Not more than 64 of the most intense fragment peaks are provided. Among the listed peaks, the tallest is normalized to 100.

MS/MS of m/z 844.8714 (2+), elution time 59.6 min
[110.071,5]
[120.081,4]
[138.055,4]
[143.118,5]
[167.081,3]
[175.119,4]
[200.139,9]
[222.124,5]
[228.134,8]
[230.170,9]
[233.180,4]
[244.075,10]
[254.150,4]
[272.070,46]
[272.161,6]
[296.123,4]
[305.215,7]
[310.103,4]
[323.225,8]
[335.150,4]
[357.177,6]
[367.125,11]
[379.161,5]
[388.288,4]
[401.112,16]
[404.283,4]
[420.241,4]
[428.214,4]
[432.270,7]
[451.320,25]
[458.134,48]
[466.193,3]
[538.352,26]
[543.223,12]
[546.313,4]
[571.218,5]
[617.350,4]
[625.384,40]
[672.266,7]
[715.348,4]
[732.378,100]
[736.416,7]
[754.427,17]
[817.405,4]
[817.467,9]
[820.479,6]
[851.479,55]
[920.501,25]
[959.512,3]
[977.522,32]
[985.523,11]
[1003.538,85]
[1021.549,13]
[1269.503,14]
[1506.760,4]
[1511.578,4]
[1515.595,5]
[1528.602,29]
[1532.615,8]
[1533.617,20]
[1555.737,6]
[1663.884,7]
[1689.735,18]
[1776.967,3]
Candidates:
1) (+304.21)-DSYFFTC(+57.02)EC(+57.02)R (0.90)
Modifications: a TMTpro tag on the N-terminus, carbamidomethylation on C7 and carbamidomethylation on C9
Elemental formula: C67[13C]7H106N16[15N]2O23S2
Calculated monoisotopic mass: 1687.7295 Da
Intensity explained: 5%
Cleavages seen: 4 of 9
Protein match: N-lysine methyltransferase SMYD2 (Smyd2, Q7M6Z3)
Species: Rattus norvegicus
Observed mass: 1687.728 Da
Order not fixed by the main ion series: S2-F4, F5-E8
Peak assignments: y1 +R at 175.119 | y2 +C(+57.02) at 335.150 | y9 at 1269.503 | b1 +(+304.21)-D at 420.241 | b4 +SYF at 817.405 | immonium F at 120.081 | tag ion at 305.215

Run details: Sample origin: Rattus norvegicus. Sample details: material: hippocampus; time: young adult (8 weeks old at start); tmt mix: ethanol gavage and water gavage rats; fraction: 22. Digested with trypsin. The peptides were measured on Q Exactive HF.